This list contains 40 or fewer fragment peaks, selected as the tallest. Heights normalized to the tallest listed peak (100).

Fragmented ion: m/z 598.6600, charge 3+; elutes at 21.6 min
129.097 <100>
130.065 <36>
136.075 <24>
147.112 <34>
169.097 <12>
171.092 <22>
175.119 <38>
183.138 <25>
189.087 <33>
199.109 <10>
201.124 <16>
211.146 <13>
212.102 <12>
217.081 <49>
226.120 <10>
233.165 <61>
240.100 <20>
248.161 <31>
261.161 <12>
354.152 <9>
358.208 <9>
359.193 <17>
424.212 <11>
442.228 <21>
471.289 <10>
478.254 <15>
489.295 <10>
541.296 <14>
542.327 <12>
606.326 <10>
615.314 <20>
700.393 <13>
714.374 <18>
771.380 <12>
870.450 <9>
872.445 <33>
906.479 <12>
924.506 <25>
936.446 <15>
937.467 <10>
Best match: SEIPTKDVPIVHTETK
ID confidence: high
Not ruled out: n/a
Modifications: none | Explained intensity: 36% | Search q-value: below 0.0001 | Source protein: Protein 4.1 (Epb41, P48193) | Order not shown by the fragments: S1-E2, I3-D7, P9-I10, T13-E14
Identified fragments: 217.081 (b2); 147.112 (y1); 189.087 (a2); 248.161 (y2); 924.506 (y8); 442.228 (internal PTKD); 615.314 (y5); 714.374 (y6); 359.193 (y3-H2O); 478.254 (y4); 541.296 (internal PTKDV); 700.393 (b13-H2O(2+)); 771.380 (b7); 870.450 (b8)

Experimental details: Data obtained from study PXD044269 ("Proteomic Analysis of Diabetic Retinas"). Sample origin: Mus musculus. Recorded for this sample: strain: C57BL/6J; material: retina; extract: global proteome (no glycan enrichment). Digested with trypsin. The mass spectrometer was LTQ Orbitrap Velos.